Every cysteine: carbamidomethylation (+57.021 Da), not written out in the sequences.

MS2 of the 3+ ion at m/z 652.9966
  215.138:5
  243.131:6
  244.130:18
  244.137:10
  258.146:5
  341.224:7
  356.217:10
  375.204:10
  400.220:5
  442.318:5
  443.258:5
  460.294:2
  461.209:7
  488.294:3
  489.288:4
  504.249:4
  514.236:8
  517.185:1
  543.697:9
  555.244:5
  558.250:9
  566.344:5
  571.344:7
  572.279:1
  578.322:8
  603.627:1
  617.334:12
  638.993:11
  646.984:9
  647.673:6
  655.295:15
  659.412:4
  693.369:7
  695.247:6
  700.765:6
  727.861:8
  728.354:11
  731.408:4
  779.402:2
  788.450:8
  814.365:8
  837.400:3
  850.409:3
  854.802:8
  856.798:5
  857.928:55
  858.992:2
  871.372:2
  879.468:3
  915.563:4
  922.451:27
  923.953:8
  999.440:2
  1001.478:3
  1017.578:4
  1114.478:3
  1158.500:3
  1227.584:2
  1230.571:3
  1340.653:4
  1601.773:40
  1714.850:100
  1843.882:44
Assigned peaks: 655.295 -> y5; 871.372 -> y7; 1114.478 -> y9; 1227.584 -> y10; 1340.653 -> y11; 727.861 -> y12²⁺; 1601.773 -> y13; 1714.850 -> y14; 857.928 -> y14²⁺; 1843.882 -> y15; 922.451 -> y15²⁺; 243.131 -> b2; 356.217 -> b3; 617.334 -> b5; 258.146 -> y2-H2O; 578.322 -> b10-H2O²⁺; 693.369 -> b12-H2O²⁺; 215.138 -> a2; 646.984 -> p-H2O³⁺; 244.130 -> int(DK); 375.204 -> int(LFN)
Candidates, best first: {"IELFNILDKSETYDEK": "99%"}
Theoretical neutral mass: 1955.9728 Da
Mass error: -2.5 ppm
Explained intensity: 64%

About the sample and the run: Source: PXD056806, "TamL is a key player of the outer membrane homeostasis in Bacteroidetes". The sample is from Flavobacterium johnsoniae. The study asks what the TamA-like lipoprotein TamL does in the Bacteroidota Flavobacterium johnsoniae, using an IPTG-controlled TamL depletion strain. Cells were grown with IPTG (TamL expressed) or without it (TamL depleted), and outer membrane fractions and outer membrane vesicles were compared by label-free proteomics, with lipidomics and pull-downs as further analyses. Digestion was done with trypsin. The instrument was timsTOF Pro.